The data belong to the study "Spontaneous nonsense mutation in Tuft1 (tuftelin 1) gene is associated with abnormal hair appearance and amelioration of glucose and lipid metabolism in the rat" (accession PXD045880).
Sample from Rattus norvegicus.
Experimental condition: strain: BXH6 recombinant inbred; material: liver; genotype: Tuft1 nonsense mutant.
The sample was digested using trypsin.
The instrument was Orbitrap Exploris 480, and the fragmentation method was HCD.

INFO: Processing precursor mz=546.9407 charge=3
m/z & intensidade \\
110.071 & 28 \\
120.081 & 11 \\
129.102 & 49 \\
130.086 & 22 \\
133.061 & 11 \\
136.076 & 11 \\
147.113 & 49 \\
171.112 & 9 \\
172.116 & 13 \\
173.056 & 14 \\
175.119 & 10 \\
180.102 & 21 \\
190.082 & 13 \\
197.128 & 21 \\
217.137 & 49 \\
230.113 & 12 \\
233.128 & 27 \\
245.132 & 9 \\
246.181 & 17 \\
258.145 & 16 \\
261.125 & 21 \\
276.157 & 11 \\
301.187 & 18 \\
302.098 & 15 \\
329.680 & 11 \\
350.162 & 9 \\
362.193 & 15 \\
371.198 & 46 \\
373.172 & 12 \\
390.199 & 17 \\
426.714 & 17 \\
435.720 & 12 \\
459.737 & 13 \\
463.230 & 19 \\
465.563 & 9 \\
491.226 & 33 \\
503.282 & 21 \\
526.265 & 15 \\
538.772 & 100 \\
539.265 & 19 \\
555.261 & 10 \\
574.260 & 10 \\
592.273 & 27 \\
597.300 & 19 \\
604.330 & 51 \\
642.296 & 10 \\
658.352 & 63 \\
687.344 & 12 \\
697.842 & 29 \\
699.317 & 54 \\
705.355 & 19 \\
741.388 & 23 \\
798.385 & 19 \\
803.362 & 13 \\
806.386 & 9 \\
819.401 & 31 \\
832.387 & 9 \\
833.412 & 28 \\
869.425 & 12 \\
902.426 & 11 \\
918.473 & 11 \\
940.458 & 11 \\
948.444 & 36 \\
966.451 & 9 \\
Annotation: 175.12 -> y1+ +R; 555.26 -> y5+; 642.30 -> y6+ +S; 699.32 -> y7+ +G; 350.16 -> y7++; 798.39 -> y8+ +V; 869.43 -> y9+ +A; 940.46 -> y10+ +A; 697.84 -> y15++; 465.56 -> y15+++; 245.13 -> b2+ +ML; 217.14 -> a2+; 110.07 -> immonium H
Putative peptide: MLPTAGQAAVGSGDAHR
Confidence: confident
Mods: none
Calculated mass: 1637.7944 Da
Precursor mass error: +3.6 ppm
Cleavages seen: 8 of 16
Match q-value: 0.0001
Protein: Isoform 2 of Plakophilin-2 (Pkp2, F1M7L9-2)
Position in protein: 276-292
Taxon: Rattus norvegicus